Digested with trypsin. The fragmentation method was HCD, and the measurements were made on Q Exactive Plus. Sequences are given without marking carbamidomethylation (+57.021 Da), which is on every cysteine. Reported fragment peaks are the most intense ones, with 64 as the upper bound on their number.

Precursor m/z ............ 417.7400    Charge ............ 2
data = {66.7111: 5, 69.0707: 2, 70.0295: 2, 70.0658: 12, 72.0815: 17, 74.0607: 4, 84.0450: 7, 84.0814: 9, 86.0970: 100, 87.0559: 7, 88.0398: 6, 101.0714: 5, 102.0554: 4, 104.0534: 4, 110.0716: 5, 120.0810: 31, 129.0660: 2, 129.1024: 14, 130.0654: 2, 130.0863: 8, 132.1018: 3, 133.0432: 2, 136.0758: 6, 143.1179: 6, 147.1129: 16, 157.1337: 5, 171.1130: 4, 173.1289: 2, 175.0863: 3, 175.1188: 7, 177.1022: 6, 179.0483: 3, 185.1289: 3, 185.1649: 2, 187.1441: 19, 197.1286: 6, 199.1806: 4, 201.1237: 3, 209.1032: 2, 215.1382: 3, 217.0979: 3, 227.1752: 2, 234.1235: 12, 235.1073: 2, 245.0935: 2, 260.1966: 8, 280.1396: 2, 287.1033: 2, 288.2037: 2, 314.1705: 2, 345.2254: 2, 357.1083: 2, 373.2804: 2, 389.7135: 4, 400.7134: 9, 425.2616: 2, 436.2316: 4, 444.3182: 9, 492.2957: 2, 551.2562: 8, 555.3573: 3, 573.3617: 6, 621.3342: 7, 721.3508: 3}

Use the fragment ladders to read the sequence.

The precursor, m/z 417.7400 with charge state 2+, has neutral mass 833.465 Da.

y ladder from the C-terminus, baseline water + proton = 19.018:
y1 147.1129: +128.0951 = K
y2 260.1966: +113.0837 = L/I
y3 373.2804: +113.0838 = L/I
y4 444.3182: +71.0378 = A
y5 573.3617: +129.0435 = E
What is left from the last y ion to MH+: 261.11 = a gap (could be F + N, in either order)

From these steps alone: <261.11>EALLK. Each L may be isoleucine.

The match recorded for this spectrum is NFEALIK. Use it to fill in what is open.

261.11 = NF (calculated 261.111)
Total: 833.465 Da calculated, 833.465 Da from the precursor.

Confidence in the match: 0.98
Annotated peaks:
147.11 y1
260.20 y2
373.28 y3
444.32 y4
573.36 y5
129.10 y1-H2O
130.09 y1-NH3
245.09 b2-NH3
87.06 a1
234.12 a2
157.13 AL-CO internal
185.13 AL internal
199.18 LI-CO internal
227.18 LI internal
314.17 EAL internal
84.05 Imm-E-H2O
84.08 Imm-K-NH3
86.10 Imm-L/I
102.06 Imm-E
120.08 Imm-F